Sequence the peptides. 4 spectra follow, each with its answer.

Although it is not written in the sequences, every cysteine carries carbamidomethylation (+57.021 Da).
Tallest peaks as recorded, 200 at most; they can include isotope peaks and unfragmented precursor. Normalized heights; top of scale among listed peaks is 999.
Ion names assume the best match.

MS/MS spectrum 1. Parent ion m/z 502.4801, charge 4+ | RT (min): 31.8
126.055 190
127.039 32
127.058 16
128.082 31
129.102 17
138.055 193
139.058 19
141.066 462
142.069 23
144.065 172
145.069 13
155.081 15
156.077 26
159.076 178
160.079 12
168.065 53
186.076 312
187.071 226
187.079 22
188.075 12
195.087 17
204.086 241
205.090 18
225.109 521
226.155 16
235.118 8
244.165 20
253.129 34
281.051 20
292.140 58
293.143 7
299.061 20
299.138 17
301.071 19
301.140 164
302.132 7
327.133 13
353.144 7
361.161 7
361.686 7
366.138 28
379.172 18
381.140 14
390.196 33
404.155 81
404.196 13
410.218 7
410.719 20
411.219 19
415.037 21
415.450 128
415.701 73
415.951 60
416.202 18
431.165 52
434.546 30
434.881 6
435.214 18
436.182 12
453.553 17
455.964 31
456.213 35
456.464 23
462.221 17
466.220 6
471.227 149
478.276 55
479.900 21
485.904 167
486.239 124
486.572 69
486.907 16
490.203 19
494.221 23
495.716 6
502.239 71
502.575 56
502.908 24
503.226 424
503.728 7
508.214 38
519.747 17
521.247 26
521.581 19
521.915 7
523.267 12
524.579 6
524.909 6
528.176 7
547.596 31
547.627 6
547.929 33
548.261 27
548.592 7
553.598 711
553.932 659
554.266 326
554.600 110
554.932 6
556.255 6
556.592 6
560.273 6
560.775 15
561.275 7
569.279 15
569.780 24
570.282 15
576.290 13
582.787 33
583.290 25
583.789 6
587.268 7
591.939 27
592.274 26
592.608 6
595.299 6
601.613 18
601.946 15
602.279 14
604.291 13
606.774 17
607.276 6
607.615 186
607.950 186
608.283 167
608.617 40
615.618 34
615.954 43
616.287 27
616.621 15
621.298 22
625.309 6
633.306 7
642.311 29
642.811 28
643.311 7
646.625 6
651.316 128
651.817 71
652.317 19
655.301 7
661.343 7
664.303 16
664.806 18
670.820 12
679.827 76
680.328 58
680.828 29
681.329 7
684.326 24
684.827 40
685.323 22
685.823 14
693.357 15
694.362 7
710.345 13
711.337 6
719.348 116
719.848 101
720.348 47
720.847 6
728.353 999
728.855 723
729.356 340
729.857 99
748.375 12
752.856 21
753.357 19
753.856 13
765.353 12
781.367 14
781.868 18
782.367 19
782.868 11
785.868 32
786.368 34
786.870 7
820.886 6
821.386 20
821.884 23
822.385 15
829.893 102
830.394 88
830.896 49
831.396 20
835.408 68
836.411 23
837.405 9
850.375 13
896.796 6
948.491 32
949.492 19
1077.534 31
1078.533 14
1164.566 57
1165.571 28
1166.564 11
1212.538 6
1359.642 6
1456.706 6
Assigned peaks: 244.165 [y2 +PK] | 404.196 [y3 +C] | 748.375 [y6 +STR] | 835.408 [y7 +S] | 948.491 [y8 +I] | 1077.534 [y9 +E] | 1164.566 [y10 +S] | 582.787 [y10^2] | 651.316 [y11^2 +H] | 434.546 [y11^3] | 679.827 [y12^2 +G] | 453.553 [y12^3] | 728.353 [y13^2 +P] | 485.904 [y13^3] | 785.868 [y14^2 +D] | 187.071 [b2 +AD] | 129.102 [y1-H2O] | 226.155 [y2-H2O] | 642.311 [y11-H2O^2] | 670.820 [y12-H2O^2] | 719.348 [y13-H2O^2] | 159.076 [a2] | 138.055 [HexNAc fragment] | 144.065 [HexNAc fragment] | 168.065 [HexNAc-2H2O] | 186.076 [HexNAc-H2O] | 204.086 [HexNAc] | 366.138 [HexHexNAc] | 615.618 [Y1^3] | 821.386 [Y0^2] | 155.081 [internal-PG] | 195.087 [internal-GH] | 292.140 [internal-PGH] | 379.172 [internal-PGHS] | 508.214 [internal-PGHSE] | 621.298 [internal-PGHSEI] | 139.058 [HexNAc fragment iso1] | 145.069 [HexNAc fragment iso1] | 160.079 [a2 iso1] | 187.079 [HexNAc-H2O iso1] | 188.075 [b2 iso1] | 205.090 [HexNAc iso1] | 293.143 [internal-PGH iso1] | 434.881 [y11^3 iso1] | 486.239 [y13^3 iso1] | 486.572 [y13^3 iso2] | 486.907 [y13^3 iso3] | 583.290 [y10^2 iso1] | 583.789 [y10^2 iso2] | 615.954 [Y1^3 iso1] | 616.287 [Y1^3 iso2] | 616.621 [Y1^3 iso3] | 642.811 [y11-H2O^2 iso1] | 643.311 [y11-H2O^2 iso2] | 651.817 [y11^2 iso1] | 652.317 [y11^2 iso2] | 680.328 [y12^2 iso1] | 680.828 [y12^2 iso2] | 681.329 [y12^2 iso3] | 719.848 [y13-H2O^2 iso1] | 720.348 [y13-H2O^2 iso2] | 720.847 [y13-H2O^2 iso3] | 728.855 [y13^2 iso1] | 729.356 [y13^2 iso2] | 729.857 [y13^2 iso3] | 786.368 [y14^2 iso1] | 786.870 [y14^2 iso2] | 821.884 [Y0^2 iso1] | 822.385 [Y0^2 iso2] | 836.411 [y7 iso1] | 949.492 [y8 iso1] | 1078.533 [y9 iso1] | 1165.571 [y10 iso1]
Candidate: ADPGHSEISSTRCPK and O-linked sugar of composition HexNAc1Hex1 (+365.132 Da), position not fixed by the fragments
Probability: 90%
Neutral mass: 2005.891 Da

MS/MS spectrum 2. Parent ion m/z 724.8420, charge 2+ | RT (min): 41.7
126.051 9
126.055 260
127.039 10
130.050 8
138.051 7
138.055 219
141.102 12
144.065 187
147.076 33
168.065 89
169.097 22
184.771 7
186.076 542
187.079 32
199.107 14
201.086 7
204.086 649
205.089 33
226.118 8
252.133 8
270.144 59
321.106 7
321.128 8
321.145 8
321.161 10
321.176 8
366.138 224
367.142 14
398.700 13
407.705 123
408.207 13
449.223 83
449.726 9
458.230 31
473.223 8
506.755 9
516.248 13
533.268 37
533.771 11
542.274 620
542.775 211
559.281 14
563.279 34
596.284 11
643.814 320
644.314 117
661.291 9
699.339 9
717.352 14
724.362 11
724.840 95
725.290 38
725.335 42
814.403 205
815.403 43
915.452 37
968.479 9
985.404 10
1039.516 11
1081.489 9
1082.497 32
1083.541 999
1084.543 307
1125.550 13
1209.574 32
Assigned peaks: 559.281 [y5] | 717.352 [y7 +GT] | 814.403 [y8 +P] | 407.705 [y8^2] | 915.452 [y9 +T] | 458.230 [y9^2] | 169.097 [b2 +AP] | 270.144 [b3 +T] | 398.700 [y8-H2O^2] | 449.223 [y9-H2O^2] | 141.102 [a2] | 138.055 [HexNAc fragment] | 144.065 [HexNAc fragment] | 168.065 [HexNAc-2H2O] | 186.076 [HexNAc-H2O] | 204.086 [HexNAc] | 366.138 [HexHexNAc] | 542.274 [Y0^2] | 643.814 [Y1^2] | 1083.541 [Y0] | 724.840 [precursor^2] | 199.107 [internal-PT] | 187.079 [HexNAc-H2O iso1] | 205.089 [HexNAc iso1] | 367.142 [HexHexNAc iso1] | 408.207 [y8^2 iso1] | 449.726 [y9-H2O^2 iso1] | 542.775 [Y0^2 iso1] | 644.314 [Y1^2 iso1] | 725.335 [precursor^2 iso1] | 815.403 [y8 iso1] | 1084.543 [Y0 iso1]
Candidate: APTPGTASREP with O-linked sugar of composition HexNAc1Hex1 (+365.132 Da); the site is not settled
Probability: 90%
Neutral mass: 1447.669 Da

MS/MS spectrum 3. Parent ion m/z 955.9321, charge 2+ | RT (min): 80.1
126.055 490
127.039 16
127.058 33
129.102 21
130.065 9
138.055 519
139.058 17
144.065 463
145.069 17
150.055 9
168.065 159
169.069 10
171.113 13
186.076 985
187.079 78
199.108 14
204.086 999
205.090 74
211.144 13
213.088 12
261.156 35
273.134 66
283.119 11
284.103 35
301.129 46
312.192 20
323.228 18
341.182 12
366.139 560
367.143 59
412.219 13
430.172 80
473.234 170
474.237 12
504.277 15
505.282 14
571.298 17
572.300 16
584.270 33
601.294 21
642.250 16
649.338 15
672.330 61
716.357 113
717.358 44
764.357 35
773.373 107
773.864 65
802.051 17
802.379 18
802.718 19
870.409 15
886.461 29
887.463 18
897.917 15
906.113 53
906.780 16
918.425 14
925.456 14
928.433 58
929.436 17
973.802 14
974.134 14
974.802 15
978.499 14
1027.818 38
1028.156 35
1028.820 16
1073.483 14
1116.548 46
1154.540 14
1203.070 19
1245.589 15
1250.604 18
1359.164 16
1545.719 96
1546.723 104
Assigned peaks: 261.156 [y3 +GGK] | 473.234 [y5 +PD] | 601.294 [y6 +Q] | 672.330 [y7 +A] | 773.373 [y8 +T] | 886.461 [y9 +I] | 1116.548 [y11 +TE] | 1245.589 [y12 +E] | 301.129 [b2 +NW] | 430.172 [b3 +E] | 1073.483 [b9] | 129.102 [y1-H2O] | 584.270 [y6-NH3] | 283.119 [b2-H2O] | 284.103 [b2-NH3] | 642.250 [b5-H2O] | 273.134 [a2] | 138.055 [HexNAc fragment] | 144.065 [HexNAc fragment] | 168.065 [HexNAc-2H2O] | 186.076 [HexNAc-H2O] | 204.086 [HexNAc] | 366.139 [HexHexNAc] | 1545.719 [Y0] | 213.088 [internal-PD] | 139.058 [HexNAc fragment iso1] | 145.069 [HexNAc fragment iso1] | 169.069 [HexNAc-2H2O iso1] | 187.079 [HexNAc-H2O iso1] | 205.090 [HexNAc iso1] | 367.143 [HexHexNAc iso1] | 474.237 [y5 iso1] | 887.463 [y9 iso1] | 1546.723 [Y0 iso1]
Candidate: NWETEITAQPDGGK, carrying O-linked sugar of composition HexNAc1Hex1 (+365.132 Da) at an undetermined site
Probability: 90%
Neutral mass: 1909.850 Da

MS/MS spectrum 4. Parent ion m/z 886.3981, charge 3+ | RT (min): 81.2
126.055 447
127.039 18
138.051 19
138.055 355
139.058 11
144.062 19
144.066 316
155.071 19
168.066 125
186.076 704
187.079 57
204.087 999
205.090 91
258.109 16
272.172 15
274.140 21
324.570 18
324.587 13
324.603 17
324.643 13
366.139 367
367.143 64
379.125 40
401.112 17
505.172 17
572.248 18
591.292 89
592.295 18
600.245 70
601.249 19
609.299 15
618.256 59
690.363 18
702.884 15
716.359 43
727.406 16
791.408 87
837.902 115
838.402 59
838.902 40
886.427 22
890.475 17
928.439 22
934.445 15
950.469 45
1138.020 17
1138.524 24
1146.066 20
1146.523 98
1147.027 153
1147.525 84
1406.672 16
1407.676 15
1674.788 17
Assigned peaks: 272.172 [y2 +PR] | 591.292 [y5 +AM(ox)T] | 690.363 [y6 +V] | 791.408 [y7 +T] | 890.475 [y8 +V] | 1674.788 [y15] | 837.902 [y15^2] | 258.109 [b2 +QE] | 505.172 [b4 +CS] | 618.256 [b5 +I] | 727.406 [y7-CH4SO] | 401.112 [b3-NH3] | 600.245 [b5-H2O] | 138.055 [HexNAc fragment] | 144.066 [HexNAc fragment] | 168.066 [HexNAc-2H2O] | 186.076 [HexNAc-H2O] | 204.087 [HexNAc] | 366.139 [HexHexNAc] | 1146.523 [Y0^2] | 139.058 [HexNAc fragment iso1] | 187.079 [HexNAc-H2O iso1] | 205.090 [HexNAc iso1] | 367.143 [HexHexNAc iso1] | 592.295 [y5 iso1] | 601.249 [b5-H2O iso1] | 838.402 [y15^2 iso1] | 838.902 [y15^2 iso2] | 1147.027 [Y0^2 iso1] | 1147.525 [Y0^2 iso2]
Candidate: QECSIPVCGQDQVTVAM(ox)TPR and O-linked sugar of composition HexNAc1Hex1 (+365.132 Da), position not fixed by the fragments
Probability: 90%
Neutral mass: 2656.172 Da

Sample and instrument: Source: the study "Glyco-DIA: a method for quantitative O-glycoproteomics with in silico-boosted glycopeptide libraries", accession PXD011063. Taxonomy: Homo sapiens. Serum digested with trypsin after RapiGest, reduction and alkylation; C18 cleanup; neuraminidase desialylation; Jacalin lectin weak affinity chromatography for T/Tn glycopeptides; high-pH fractionation; Orbitrap Fusion HCD DDA. The sample: material: serum; depletion: top 12 abundant proteins depleted; extract: Jacalin lectin enrichment (T/Tn glycopeptides), high-pH fractionated. Peptides were produced with trypsin as the protease. Instrument = Orbitrap Fusion; fragmentation = HCD.